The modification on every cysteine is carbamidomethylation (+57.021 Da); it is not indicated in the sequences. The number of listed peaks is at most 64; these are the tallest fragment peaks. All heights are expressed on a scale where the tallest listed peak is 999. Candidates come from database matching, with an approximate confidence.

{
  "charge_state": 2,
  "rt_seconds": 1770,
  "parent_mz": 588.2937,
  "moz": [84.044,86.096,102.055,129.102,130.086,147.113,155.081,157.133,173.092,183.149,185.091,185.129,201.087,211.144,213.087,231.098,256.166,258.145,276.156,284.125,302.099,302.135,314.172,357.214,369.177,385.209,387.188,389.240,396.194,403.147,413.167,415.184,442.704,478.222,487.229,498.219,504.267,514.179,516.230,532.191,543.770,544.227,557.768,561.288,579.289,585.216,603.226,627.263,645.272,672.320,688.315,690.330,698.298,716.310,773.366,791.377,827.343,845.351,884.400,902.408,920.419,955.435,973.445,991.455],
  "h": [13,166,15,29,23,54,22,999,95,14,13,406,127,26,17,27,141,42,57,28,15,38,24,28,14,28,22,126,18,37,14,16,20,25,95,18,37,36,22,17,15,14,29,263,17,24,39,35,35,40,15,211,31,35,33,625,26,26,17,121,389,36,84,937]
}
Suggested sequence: ALAETEGDLEK, probability 0.99
Formula: C49H82N12O21 | Mass error: +0.9 ppm | Bond coverage: 9 of 10 | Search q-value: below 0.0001
Assigned peaks: immonium E-H2O (84.044); immonium L/I (86.096); immonium E (102.055); y1-H2O+ (129.102); y1-NH3+ (130.086); y1+ (147.113); a2+ (157.133); int(AE-CO) (173.092); b2+ (185.129); int(AE) (201.087); int(ET-H2O) (213.087); int(ET) (231.098); b3+ (256.166); y2-H2O+ (258.145); y2+ (276.156); int(AET-H2O) (284.125); int(EGD) (302.099); int(AET) (302.135); int(LAE) (314.172); a4+ (357.214); b4+ (385.209); y7-H2O++ (387.188); y3+ (389.240); y7++ (396.194); int(TEGD) (403.147); int(EGDL) (415.184); y9-H2O++ (487.229); y4+ (504.267); y10-H2O++ (543.770); y5+ (561.288); p-H2O++ (579.289); b7+ (672.320); y6+ (690.330); y7-H2O+ (773.366); y7+ (791.377); y8-H2O+ (902.408); y8+ (920.419); y9-H2O+ (973.445); y9+ (991.455)

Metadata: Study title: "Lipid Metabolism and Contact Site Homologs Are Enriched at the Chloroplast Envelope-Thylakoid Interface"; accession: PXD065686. The sample was prepared from Lathyrus oleraceus. The study asks how lipids move from the chloroplast envelope to the thylakoid membrane, testing for direct membrane contacts. Pea chloroplast membranes were split into inner envelope and thylakoid fractions and then separated on continuous sucrose gradients. Serial gradient fractions were profiled by proteomics to find proteins enriched in an intermediate-density membrane population. Sample details: material: chloroplast membrane fraction; extract: sucrose gradient membrane fraction, in-gel tryptic digest. Digestion of the proteins employed trypsin. The mass spectrometer used for acquisition was Orbitrap Eclipse.